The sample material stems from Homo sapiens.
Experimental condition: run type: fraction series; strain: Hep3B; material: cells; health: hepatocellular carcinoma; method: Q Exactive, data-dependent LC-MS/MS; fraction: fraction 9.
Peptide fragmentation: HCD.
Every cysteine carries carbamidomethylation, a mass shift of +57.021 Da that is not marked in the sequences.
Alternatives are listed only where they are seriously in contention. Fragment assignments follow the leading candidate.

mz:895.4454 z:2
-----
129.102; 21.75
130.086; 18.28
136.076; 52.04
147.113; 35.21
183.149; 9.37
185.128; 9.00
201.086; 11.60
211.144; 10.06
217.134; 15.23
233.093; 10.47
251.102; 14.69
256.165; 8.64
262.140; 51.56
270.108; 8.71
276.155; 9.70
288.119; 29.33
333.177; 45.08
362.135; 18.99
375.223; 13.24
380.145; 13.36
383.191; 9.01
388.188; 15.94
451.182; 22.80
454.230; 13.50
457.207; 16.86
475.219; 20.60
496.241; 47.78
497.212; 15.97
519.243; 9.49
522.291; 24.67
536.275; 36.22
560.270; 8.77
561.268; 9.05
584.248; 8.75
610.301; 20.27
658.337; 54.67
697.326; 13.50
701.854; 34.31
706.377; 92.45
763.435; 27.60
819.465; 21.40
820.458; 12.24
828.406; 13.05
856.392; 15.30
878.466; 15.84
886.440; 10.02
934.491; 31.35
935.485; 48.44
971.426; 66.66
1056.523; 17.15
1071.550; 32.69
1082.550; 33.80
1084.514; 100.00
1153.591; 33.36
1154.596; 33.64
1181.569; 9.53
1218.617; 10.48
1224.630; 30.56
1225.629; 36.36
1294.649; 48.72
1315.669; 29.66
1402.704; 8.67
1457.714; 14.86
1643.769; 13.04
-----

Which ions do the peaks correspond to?
* 129.102 = y1-H2O
* 130.086 = y1-NH3
* 136.076 = imm(Y)
* 147.113 = y1
* 183.149 = IP-CO internal
* 211.144 = IP internal
* 262.140 = y2
* 333.177 = y3
* 388.188 = b3
* 457.207 = b4-H2O
* 475.219 = b4
* 496.241 = y4
* 497.212 = PFHD internal
* 536.275 = y9²⁺
* 560.270 = PIYAD internal
* 610.301 = PFHDI internal
* 658.337 = y11²⁺
* 701.854 = y12²⁺
* 706.377 = y6
* 819.465 = y7
* 828.406 = a7
* 856.392 = b7
* 886.440 = parent-H2O²⁺
* 934.491 = y8
* 971.426 = b8
* 1056.523 = a9
* 1071.550 = y9
* 1084.514 = b9
* 1181.569 = b10
* 1218.617 = y10
* 1294.649 = b11
* 1315.669 = y11
* 1402.704 = y12
* 1457.714 = b12
* 1643.769 = b14

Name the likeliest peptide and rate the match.
- (-17.03)-QYISPFHDIPIYADK 99%

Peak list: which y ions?
y1, y2, y3, y4, y6, y7, y8, y9, y10, y11 and y12.

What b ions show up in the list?
b3, b4, b7, b8, b9, b10, b11, b12 and b14.